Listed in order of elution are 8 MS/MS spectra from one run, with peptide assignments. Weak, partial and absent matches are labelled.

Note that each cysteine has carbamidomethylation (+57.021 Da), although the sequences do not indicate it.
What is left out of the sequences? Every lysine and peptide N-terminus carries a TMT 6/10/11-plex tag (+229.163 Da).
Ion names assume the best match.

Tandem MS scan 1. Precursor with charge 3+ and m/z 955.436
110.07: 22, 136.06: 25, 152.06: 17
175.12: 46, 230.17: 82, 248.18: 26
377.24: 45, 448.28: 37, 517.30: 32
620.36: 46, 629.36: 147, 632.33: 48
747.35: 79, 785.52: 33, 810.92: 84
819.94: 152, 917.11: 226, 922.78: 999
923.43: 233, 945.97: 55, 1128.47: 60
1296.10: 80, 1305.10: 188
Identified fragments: 110.07 Imm-H, 175.12 y1, 230.17 whole tag, 377.24 b1, 448.28 b2, 517.30 b3-H3PO4, 620.36 y10-H2O++, 629.36 y10++, 632.33 b4-H3PO4, 747.35 b5-H3PO4, 785.52 y5, 810.92 y13-H2O++, 819.94 y13++, 922.78 parent-H3PO4+++, 945.97 y15++
Interpretation: FAS(ph)DDEHDEHDENGATGPVKR (prob. 0.99)

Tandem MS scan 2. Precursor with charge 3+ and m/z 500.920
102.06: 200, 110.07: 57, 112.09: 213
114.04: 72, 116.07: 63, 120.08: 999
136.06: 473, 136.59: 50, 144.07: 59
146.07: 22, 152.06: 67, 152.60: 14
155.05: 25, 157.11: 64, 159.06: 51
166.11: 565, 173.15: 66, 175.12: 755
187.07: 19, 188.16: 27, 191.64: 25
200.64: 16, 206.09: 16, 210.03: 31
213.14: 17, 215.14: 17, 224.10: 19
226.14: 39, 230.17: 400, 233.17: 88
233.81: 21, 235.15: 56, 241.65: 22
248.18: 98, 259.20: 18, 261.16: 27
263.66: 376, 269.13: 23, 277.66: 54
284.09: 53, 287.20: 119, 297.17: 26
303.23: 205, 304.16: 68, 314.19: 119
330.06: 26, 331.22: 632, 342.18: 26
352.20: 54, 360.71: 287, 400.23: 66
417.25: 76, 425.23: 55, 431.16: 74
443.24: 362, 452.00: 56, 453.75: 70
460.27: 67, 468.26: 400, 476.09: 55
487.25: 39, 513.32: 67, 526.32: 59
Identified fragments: 102.06 Imm-E, 112.09 Imm-R-NH3, 120.08 Imm-F, 157.11 y1-H2O, 166.11 y2++, 175.12 y1, 187.07 internal-GE, 230.17 whole tag, 233.17 internal-FL-CO, 261.16 internal-FL, 314.19 y2-NH3, 331.22 y2, 352.20 y5-NH3++, 360.71 y5++, 443.24 y3-NH3, 453.75 y7++, 460.27 y3, 468.26 parent-H3PO4+++
Interpretation: T(ph)PSGEFLERR (prob. 0.80); else TPS(ph)GEFLERR (prob. 0.20)
The fragments leave the site open.

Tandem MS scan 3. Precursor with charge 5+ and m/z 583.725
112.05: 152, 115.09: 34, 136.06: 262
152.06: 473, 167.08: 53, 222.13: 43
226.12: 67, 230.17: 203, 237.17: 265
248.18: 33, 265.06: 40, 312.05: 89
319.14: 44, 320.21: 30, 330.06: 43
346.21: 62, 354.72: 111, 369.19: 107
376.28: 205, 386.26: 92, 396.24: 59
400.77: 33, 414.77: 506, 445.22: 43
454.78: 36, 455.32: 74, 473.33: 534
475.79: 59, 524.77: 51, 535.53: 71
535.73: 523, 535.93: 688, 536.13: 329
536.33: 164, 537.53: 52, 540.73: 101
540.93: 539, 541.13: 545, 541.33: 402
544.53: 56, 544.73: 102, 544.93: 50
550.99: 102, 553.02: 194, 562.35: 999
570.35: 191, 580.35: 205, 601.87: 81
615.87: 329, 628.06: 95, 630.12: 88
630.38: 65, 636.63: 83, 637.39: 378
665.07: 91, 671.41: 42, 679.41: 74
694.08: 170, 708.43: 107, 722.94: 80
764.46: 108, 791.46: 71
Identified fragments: 230.17 whole tag, 237.17 y2++, 320.21 y4-H3PO4++, 369.19 y4++, 376.28 y1, 414.77 b4++, 455.32 y2-H2O, 473.33 y2, 562.35 b10+++, 580.35 b7++, 615.87 b8++, 637.39 b12+++
Interpretation: SGPKPFSAPKPQTS(ph)PS(ph)PK (prob. 0.75); else SGPKPFSAPKPQT(ph)SPS(ph)PK (prob. 0.10)
The fragments leave the site open.

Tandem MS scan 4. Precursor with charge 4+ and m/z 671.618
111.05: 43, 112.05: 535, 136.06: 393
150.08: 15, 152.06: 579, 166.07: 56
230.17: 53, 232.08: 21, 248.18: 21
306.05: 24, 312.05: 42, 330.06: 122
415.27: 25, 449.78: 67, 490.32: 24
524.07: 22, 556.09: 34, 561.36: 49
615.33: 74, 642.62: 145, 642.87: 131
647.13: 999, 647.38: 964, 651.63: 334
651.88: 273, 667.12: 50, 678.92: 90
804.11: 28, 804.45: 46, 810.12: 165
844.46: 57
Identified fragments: 230.17 whole tag, 415.27 b3++, 449.78 b4-H3PO4++, 490.32 y2, 561.36 y3, 615.33 b7-H3PO4++, 647.13 parent-H3PO4++++, 647.38 parent-H3PO4++++ isotope, 667.12 parent-H2O++++, 678.92 y10++, 844.46 y13++
Interpretation: KNQS(ph)SEDILRDAQVANK (prob. 0.85)

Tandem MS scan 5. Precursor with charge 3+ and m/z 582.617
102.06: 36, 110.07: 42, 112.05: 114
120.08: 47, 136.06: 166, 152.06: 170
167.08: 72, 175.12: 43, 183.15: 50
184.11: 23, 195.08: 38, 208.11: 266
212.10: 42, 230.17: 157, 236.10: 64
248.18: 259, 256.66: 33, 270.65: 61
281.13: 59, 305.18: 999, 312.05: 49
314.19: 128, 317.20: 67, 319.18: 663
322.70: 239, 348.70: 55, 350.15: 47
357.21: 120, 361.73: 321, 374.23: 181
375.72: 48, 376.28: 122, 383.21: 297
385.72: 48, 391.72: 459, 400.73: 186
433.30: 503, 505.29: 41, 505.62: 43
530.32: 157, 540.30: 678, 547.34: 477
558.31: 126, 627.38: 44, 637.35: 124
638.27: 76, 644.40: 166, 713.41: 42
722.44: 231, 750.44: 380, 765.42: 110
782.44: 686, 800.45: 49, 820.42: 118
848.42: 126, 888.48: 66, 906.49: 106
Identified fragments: 230.17 whole tag, 314.19 y4-NH3++, 317.20 b1, 322.70 y4++, 357.21 y5-H3PO4++, 374.23 b2, 376.28 y1, 400.73 y6-H3PO4++, 433.30 y2, 530.32 y3-NH3, 540.30 b4-H3PO4, 547.34 y3, 627.38 y4-NH3, 637.35 b5-H3PO4, 644.40 y4, 750.44 b6-H3PO4, 800.45 y6-H3PO4, 820.42 a6, 848.42 b6
Interpretation: SGPS(ph)PLSS(ph)PNGK (prob. 0.98)

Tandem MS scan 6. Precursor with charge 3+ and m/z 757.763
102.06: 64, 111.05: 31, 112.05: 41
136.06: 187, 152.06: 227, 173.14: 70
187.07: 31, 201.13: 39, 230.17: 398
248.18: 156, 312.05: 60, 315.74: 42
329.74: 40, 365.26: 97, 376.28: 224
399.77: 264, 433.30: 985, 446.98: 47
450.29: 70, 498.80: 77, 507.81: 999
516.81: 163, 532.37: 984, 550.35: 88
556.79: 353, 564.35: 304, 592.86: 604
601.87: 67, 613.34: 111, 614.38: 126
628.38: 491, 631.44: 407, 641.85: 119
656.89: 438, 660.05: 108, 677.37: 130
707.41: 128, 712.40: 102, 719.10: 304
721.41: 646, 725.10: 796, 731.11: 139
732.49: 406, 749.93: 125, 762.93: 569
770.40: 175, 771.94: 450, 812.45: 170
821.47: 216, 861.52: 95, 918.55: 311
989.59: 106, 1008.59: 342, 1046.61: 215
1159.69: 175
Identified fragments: 102.06 Imm-E, 187.07 internal-GE, 201.13 internal-TV, 230.17 whole tag, 329.74 b2++, 365.26 b3++, 376.28 y1, 399.77 b4-H3PO4++, 433.30 y2, 450.29 b5-H3PO4++, 507.81 b6-H3PO4++, 532.37 y3, 556.79 b6++, 564.35 b7-H3PO4++, 592.86 b8-H3PO4++, 613.34 b7++, 628.38 b9-H3PO4++, 631.44 y4, 641.85 b8++, 656.89 b10-H3PO4++, 677.37 b9++, 721.41 b11-H3PO4++, 725.10 parent-H3PO4+++, 732.49 y5, 770.40 b11++, 771.94 b12-H3PO4++, 821.47 b13-H3PO4++, 918.55 y7, 989.59 y8, 1046.61 y9, 1159.69 y10
Interpretation: KAAS(ph)TDLGAGETVVGK (prob. 0.95)

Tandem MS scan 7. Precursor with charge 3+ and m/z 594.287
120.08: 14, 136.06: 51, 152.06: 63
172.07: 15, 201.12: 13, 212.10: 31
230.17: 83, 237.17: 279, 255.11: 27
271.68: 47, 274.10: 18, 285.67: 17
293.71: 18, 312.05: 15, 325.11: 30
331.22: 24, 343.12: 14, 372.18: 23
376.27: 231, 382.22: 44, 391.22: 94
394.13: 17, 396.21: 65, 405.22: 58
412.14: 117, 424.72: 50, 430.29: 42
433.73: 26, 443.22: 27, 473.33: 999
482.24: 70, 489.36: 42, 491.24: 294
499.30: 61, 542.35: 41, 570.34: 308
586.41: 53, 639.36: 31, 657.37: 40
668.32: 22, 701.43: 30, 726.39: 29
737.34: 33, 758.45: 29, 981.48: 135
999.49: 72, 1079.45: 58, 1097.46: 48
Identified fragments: 230.17 whole tag, 237.17 y2++, 274.10 internal-TGD, 293.71 y3++, 331.22 b1, 376.27 y1, 430.29 b2, 473.33 y2, 499.30 b3-H3PO4, 570.34 b4-H3PO4, 586.41 y3, 657.37 b5-H3PO4, 668.32 b4, 701.43 y4, 737.34 b5-H2O, 758.45 y5, 1097.46 b9-H3PO4
Interpretation: TVS(ph)ASS(ph)TGDLPK (prob. 0.65); else TVS(ph)ASST(ph)GDLPK (prob. 0.25); else TVS(ph)AS(ph)STGDLPK (prob. 0.10)
The fragments leave the site open.

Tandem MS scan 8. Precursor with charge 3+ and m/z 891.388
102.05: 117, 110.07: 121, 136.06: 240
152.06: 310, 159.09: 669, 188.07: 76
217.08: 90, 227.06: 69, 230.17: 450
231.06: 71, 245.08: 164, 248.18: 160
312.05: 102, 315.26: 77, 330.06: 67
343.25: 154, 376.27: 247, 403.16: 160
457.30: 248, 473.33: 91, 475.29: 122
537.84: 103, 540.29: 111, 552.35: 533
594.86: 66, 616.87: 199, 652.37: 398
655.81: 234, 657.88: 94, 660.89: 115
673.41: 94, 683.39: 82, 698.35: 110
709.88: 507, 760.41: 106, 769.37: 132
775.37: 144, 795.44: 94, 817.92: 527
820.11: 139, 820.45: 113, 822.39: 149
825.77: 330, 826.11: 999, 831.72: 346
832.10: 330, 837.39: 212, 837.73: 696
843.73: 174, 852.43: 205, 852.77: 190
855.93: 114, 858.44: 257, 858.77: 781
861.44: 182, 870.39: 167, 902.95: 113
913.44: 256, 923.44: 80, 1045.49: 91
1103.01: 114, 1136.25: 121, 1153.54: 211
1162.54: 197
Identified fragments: 159.09 Imm-W, 230.17 whole tag, 315.26 a1, 343.25 b1, 403.16 y3-CH4SO, 457.30 b2, 537.84 b5++, 594.86 b6++, 652.37 b7++, 709.88 b8++, 760.41 b9++, 817.92 b10++, 852.43 b11-H3PO4++, 902.95 b12-H3PO4++
Interpretation: LNPYKNDDTDS(ph)TSTDDM(ox)W (prob. 0.40); else LNPYKNDDTDST(ph)STDDM(ox)W (prob. 0.30); else LNPYKNDDTDSTS(ph)TDDM(ox)W (prob. 0.20); else LNPYKNDDTDSTST(ph)DDM(ox)W (prob. 0.05)
The fragments leave the site open.

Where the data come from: The sample was prepared from Homo sapiens. Sample conditions: strain: NCI-H1155; material: cells; health: lung cancer cell line; dose: 1 µM; time: 3 h; extract: IMAC phosphopeptide enrichment; tmt channels: DMSO vehicle, foretinib, cabozantinib (duplicates each). Proteins were cut into peptides with trypsin. The mass spectrometer was Q Exactive.